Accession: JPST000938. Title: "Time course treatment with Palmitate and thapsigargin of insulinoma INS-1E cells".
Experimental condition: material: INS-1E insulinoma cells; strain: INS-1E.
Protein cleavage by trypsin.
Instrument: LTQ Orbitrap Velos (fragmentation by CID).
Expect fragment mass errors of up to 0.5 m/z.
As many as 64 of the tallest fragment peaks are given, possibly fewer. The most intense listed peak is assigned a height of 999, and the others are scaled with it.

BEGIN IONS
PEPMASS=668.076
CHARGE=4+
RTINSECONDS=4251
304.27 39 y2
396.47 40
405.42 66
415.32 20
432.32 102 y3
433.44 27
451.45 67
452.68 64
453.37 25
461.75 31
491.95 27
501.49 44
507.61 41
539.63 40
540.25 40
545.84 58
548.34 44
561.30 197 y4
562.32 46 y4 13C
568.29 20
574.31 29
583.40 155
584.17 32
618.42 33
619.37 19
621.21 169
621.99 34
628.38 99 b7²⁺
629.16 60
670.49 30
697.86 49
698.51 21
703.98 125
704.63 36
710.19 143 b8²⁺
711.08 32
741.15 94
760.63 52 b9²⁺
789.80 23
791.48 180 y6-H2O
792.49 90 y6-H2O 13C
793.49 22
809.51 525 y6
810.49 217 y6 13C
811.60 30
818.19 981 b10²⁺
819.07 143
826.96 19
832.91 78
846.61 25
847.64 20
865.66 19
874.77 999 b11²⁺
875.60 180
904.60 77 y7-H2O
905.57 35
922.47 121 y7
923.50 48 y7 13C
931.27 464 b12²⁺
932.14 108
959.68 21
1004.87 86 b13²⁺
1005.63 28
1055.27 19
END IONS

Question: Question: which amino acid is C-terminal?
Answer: R = arginine.

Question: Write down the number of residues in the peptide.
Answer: Residue count: 18.

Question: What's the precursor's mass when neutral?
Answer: Neutral mass: 2668.275 Da; formula: (m/z − 1.00728) × 4.

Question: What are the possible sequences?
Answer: [+304.2054]-RYDQDLC[+57.0215]YTDILFTEQER (confidence 99%)

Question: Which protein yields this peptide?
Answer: 116 kDa U5 small nuclear ribonucleoprotein component (Eftud2, F1LM66, Rattus norvegicus), residues 157 to 174.